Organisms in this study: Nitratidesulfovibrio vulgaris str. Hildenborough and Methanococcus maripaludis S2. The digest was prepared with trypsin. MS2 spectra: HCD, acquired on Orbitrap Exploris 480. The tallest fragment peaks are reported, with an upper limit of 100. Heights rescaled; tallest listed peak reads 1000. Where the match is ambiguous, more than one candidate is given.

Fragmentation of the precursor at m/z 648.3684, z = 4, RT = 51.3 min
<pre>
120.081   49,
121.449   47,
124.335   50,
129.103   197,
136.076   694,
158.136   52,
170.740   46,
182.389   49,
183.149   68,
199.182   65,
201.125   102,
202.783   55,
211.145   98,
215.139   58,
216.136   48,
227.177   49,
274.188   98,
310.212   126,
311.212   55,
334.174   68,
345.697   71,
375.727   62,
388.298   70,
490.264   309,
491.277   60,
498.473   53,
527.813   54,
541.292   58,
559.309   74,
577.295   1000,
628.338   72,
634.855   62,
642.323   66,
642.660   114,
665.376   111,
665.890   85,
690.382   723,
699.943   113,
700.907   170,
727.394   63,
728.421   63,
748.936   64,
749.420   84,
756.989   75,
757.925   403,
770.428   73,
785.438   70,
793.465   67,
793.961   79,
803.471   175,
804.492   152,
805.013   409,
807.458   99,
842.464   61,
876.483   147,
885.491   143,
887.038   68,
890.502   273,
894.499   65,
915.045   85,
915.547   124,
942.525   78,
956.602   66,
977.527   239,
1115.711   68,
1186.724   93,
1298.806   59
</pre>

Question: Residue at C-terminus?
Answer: R = arginine.

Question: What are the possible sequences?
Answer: SKTIESVEKTLIANVSSLLSSEVR
Confidence in the match: 0.98

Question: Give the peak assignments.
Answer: {"y2 +VR": 274.188, "y4 +SE": 490.264, "y5 +S": 577.295, "y6 +L": 690.382, "y6 2+": 345.697, "y7 +L": 803.471, "y8 +S": 890.502, "y9 +S": 977.527, "b2 +SK": 216.136, "b5 +TIE": 559.309, "b12 2+": 665.376, "b13 2+ +A": 700.907, "b14 2+ +N": 757.925, "b15 2+ +V": 807.458, "b17 2+ +SS": 894.499, "y7-H2O": 785.438, "b5-H2O": 541.292, "b6-H2O": 628.338, "b7-H2O": 727.394, "b14-NH3 2+": 749.420, "b16-NH3 2+": 842.464, "b17-H2O 2+": 885.491, "b18-NH3 2+": 942.525, "internal LI-CO": 199.182, "internal SL": 201.125, "internal TI": 215.139, "internal LI": 227.177}